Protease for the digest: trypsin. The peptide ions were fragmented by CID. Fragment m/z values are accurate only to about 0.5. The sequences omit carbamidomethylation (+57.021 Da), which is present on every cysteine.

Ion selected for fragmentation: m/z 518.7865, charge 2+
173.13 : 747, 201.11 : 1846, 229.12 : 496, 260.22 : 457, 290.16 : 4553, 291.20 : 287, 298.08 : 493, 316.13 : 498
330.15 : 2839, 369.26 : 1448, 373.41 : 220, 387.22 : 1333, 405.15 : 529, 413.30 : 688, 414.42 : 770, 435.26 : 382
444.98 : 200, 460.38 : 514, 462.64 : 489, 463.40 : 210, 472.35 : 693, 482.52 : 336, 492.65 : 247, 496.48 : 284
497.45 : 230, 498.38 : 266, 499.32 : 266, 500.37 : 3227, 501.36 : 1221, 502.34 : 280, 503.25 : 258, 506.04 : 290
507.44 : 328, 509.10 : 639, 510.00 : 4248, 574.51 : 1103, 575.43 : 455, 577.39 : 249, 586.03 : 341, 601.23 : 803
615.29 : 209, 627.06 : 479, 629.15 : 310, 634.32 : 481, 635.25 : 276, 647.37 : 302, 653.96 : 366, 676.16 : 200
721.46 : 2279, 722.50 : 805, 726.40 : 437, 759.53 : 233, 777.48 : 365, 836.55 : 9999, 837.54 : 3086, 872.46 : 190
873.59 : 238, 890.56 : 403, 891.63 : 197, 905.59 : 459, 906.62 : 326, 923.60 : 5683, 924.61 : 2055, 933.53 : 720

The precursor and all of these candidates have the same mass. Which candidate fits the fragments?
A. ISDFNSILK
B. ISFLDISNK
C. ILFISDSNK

Choice A (ISDFNSILK). Matched b and y ions: 14 for A, 5 for B and 5 for C.

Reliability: firm
Explained peaks:
ion	m/z
y2	260.22
y3	373.41
y4	460.38
y5	574.51
y6	721.46
y7	836.55
y8	923.60
b2	201.11
b3	316.13
b5	577.39
b7	777.48
b8	890.56
y8-H2O	905.59
b3-H2O	298.08
b6-NH3	647.37
b7-H2O	759.53
b8-H2O	872.46
b8-NH3	873.59
a2	173.13
precursor-H2O++	510.00
y5 isotope	575.43
y6 isotope	722.50
y7 isotope	837.54
b8 isotope	891.63
y8 isotope	924.61